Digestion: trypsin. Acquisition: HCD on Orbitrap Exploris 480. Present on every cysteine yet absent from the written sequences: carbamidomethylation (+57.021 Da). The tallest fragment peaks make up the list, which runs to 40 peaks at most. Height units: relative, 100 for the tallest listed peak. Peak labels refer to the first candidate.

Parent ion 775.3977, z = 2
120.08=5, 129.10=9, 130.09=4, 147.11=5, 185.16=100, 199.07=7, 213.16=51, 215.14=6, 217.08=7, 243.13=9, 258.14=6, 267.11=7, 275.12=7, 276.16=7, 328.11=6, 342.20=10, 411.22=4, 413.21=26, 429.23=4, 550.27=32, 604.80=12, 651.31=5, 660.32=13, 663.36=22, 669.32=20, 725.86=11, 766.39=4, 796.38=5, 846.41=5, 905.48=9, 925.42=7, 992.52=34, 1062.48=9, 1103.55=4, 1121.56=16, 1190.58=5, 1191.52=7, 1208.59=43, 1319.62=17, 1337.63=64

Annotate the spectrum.
147.11 is y1, 276.16 is y2, 413.21 is y3, 550.27 is y4, 663.36 is y5, 905.48 is y7, 992.52 is y8, 1121.56 is y9, 1208.59 is y10, 604.80 is y10(2+), 1337.63 is y11, 669.32 is y11(2+), 725.86 is y12(2+), 213.16 is b2, 342.20 is b3, 429.23 is b4, 129.10 is y1-H2O, 130.09 is y1-NH3, 258.14 is y2-H2O, 1103.55 is y9-H2O, 1190.58 is y10-H2O, 1319.62 is y11-H2O, 660.32 is y11-H2O(2+), 411.22 is b4-H2O, 185.16 is a2, 766.39 is prec-H2O(2+), 199.07 is ES-H2O internal, 215.14 is IE-CO internal, 217.08 is ES internal, 243.13 is IE internal, 267.11 is HE internal, 275.12 is HH internal

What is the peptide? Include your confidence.
  VIESESEILHHEK - 0.99

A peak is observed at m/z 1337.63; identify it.
mz=1337.63; ion=y11; description=the last 11 residues (ESESEILHHEK), charge 1+

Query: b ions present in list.
b2, b3 and b4.